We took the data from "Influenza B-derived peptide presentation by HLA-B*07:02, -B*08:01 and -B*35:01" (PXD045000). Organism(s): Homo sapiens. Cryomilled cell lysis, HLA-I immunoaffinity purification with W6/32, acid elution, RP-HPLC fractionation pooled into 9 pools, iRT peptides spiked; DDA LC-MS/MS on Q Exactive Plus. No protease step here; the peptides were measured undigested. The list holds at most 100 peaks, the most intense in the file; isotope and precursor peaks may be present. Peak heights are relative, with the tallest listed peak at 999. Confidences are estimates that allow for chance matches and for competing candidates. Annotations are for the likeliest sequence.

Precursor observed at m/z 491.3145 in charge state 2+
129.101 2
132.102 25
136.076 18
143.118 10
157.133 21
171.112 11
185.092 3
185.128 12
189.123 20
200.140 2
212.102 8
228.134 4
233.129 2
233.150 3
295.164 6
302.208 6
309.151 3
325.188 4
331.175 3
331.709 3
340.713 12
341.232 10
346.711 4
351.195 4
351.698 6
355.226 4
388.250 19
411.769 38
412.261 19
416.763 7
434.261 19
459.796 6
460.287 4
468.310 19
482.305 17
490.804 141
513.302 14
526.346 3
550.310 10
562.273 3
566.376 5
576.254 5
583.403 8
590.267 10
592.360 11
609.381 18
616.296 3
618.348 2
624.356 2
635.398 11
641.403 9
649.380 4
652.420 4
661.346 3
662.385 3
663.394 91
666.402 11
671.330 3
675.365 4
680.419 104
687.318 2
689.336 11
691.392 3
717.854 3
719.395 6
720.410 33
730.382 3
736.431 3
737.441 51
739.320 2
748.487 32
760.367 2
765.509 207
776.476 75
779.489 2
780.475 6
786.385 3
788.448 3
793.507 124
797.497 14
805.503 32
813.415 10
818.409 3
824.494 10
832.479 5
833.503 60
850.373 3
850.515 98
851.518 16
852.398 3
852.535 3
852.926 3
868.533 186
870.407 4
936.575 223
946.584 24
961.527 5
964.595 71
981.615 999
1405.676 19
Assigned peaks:
m/z 132.102: y1
m/z 189.123: y2
m/z 302.208: y3
m/z 513.302: y5
m/z 641.403: y6
m/z 797.497: y7
m/z 868.533: y8
m/z 185.128: b2
m/z 341.232: b3
m/z 566.376: b5
m/z 680.419: b6
m/z 340.713: b6++
m/z 793.507: b7
m/z 171.112: y2-H2O
m/z 780.475: y7-NH3
m/z 663.394: b6-NH3
m/z 331.709: b6-H2O++
m/z 776.476: b7-NH3
m/z 388.250: b7-H2O++
m/z 833.503: b8-NH3
m/z 416.763: b8-H2O++
m/z 157.133: a2
m/z 652.420: a6
m/z 765.509: a7
m/z 482.305: precursor-H2O++
m/z 981.615: precursor
m/z 325.188: int(PNL)
Match: LARKPNLGL
Match probability: 0.99
Chemical formula: C44H80N14O11
Calculated monoisotopic mass: 980.6131 Da
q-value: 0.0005
From protein: Tyrosine-protein kinase BAZ1B (BAZ1B, Q9UIG0)
Position in protein: 1034-1042
Species: Homo sapiens
Measured neutral mass: 980.614 Da
Stretches of unproven order: none